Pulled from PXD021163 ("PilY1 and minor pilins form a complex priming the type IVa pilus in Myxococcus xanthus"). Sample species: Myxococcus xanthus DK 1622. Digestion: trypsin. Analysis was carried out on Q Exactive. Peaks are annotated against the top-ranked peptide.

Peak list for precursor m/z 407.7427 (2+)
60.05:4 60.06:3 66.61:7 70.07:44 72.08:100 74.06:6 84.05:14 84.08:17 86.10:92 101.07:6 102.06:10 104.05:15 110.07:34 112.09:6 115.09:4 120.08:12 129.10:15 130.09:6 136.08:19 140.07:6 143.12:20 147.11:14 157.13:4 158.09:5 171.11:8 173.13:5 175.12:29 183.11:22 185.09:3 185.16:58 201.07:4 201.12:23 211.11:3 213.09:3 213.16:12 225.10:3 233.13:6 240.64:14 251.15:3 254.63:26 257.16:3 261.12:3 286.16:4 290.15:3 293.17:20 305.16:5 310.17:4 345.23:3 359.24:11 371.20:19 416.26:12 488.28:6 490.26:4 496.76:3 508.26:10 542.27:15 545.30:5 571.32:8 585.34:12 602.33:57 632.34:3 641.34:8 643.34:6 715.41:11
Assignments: [(175.12, "y1"), (345.23, "y3"), (416.26, "y4"), (545.30, "y5"), (602.33, "y6"), (715.41, "y7"), (213.16, "b2"), (158.09, "y1-17"), (257.16, "y2-17"), (185.16, "a2"), (143.12, "LG-28 internal"), (171.11, "LG internal"), (72.08, "imm(V)"), (84.05, "imm(E-18)"), (86.10, "imm(L/I)"), (102.06, "imm(E)"), (112.09, "imm(R-17)")]
Suggested sequence: VLGEAAVR
Match probability: 0.99
Other contenders: none
Modified residues: none
Formula: C35H63N11O11
Mass error: -0.0 ppm
Share of listed intensity explained: 49%
Bonds covered: 6 of 7
Protein match: Alpha-1,4-glucan:maltose-1-phosphate maltosyltransferase (glgE, Q1D651)
Taxon: Myxococcus xanthus
Precursor neutral mass: 813.471 Da